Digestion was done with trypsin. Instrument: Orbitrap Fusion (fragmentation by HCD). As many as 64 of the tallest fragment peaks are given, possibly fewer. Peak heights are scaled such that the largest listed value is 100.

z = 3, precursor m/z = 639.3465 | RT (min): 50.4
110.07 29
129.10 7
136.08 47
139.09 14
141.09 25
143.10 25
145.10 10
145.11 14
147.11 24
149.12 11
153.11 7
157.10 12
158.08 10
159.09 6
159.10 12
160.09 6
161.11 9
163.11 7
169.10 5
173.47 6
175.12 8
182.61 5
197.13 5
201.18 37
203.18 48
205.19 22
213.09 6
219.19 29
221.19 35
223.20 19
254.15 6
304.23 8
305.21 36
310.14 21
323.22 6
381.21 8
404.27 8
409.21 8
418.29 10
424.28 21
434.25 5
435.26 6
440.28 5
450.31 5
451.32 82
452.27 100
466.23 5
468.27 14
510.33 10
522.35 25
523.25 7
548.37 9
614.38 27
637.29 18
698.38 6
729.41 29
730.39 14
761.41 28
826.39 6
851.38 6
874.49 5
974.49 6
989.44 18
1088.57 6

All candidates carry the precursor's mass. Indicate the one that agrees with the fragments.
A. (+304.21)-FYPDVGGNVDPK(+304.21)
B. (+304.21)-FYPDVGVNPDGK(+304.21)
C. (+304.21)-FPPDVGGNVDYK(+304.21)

The answer is C.

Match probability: 99%
Identified fragments: 452.27 (b1), 451.32 (y1), 136.08 (imm(Y)), 729.41 (y3), 761.41 (b4), 614.38 (y2), 310.14 (int PPD), 424.28 (a1), 523.25 (int PPDVGG), 1088.57 (b8)